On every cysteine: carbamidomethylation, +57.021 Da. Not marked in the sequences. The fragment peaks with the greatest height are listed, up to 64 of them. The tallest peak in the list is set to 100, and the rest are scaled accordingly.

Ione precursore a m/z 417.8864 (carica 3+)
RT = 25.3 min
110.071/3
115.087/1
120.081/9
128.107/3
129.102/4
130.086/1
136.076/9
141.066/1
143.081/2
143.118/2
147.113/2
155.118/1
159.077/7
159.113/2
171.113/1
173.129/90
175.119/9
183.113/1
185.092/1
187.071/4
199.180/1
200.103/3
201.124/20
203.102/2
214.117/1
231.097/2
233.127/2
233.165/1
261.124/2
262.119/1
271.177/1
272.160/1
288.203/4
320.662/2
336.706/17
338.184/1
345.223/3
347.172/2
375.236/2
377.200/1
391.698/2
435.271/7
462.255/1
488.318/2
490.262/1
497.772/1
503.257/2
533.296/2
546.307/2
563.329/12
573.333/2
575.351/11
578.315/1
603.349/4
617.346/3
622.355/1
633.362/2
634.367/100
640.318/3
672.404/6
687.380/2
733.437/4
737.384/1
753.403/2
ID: DAAAAVLHAAADR - high, 90%
Monoisotopic mass: 1250.6367 Da
Bond coverage: 7 of 12
Order not fixed by the main ion series: D1-A2, A5-V6, A9-D12
Labelled peaks:
ion	m/z
imm(H)	110.071
a2	159.077
y1	175.119
b2	187.071
y6(2+)	320.662
y7(2+)	377.200
y9(2+)	462.255
y10(2+)	497.772
y5	503.257
y11(2+)	533.296
y6	640.318
y7	753.403
Another precursor seems to contribute: YPSILSR (2+), giving b2 261.124, y3 375.236, y4 488.318, y5 575.351, y6 672.404

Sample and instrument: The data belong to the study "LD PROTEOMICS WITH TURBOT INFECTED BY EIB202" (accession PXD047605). Taxonomy: Scophthalmus maximus. Recorded for this sample: material: liver lipid droplets; time: 48 hours post-injection; treatment: PBS injection (control). Digest: trypsin. Data were collected with HCD fragmentation on Q Exactive HF.